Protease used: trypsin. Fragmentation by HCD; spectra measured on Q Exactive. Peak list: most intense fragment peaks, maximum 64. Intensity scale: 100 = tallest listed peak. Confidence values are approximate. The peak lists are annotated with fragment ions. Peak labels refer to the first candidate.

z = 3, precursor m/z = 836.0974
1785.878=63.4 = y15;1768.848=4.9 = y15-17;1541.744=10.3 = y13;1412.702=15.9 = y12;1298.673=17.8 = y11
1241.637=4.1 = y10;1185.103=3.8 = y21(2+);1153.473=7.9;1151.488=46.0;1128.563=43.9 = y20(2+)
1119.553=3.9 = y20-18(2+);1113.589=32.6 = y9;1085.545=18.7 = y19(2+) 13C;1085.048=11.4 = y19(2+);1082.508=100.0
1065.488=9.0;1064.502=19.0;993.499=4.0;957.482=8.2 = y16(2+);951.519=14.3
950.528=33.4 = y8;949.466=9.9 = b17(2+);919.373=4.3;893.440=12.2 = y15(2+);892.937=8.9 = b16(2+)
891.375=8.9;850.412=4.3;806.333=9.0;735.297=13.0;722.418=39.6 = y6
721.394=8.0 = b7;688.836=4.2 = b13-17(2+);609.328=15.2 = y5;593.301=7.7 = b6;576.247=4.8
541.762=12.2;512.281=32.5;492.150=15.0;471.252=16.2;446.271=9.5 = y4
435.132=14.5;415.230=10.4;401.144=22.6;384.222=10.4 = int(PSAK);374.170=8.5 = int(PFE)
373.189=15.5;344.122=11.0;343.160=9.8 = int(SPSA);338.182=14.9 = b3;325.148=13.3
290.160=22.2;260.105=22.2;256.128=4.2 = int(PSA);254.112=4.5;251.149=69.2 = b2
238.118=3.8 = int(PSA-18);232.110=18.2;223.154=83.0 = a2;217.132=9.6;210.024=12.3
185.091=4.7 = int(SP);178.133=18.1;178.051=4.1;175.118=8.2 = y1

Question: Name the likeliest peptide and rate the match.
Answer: HISPSAKPFENGQYLDIYGITR (0.99)

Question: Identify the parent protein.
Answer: Neuronal growth regulator 1 (NEGR1, Q7Z3B1), residues 174 to 195.

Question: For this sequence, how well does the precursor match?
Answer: Expected m/z 836.0957; deviation +2.1 ppm.

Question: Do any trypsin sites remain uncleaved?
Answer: Count: 0.